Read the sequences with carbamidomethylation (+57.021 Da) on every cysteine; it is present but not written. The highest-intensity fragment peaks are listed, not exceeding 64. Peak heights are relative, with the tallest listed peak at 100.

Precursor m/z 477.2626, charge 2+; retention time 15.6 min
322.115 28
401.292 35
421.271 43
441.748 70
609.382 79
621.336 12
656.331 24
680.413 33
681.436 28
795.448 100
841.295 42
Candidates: {"GTDAAHILR": "99%"}
Precursor mass error: +1.7 ppm
Backbone bonds with an ion: 4 of 8
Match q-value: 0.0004
Protein match: Dynamin-related GTPase (CHLRE_17g724150v5, A0A2K3CQI1)
Taxon: Chlamydomonas reinhardtii
Neutral mass: 952.511 Da
What each peak is: 401.292 -> y3 +ILR; 609.382 -> y5 +AH; 680.413 -> y6 +A; 795.448 -> y7 +D

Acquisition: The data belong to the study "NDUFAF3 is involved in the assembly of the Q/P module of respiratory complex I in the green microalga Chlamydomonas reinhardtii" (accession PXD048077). Source organism: Chlamydomonas reinhardtii. Recorded for this sample: material: purified mitochondria; extract: immunoprecipitation eluate. For digestion, trypsin was used. Tandem mass spectra were obtained on Q Exactive.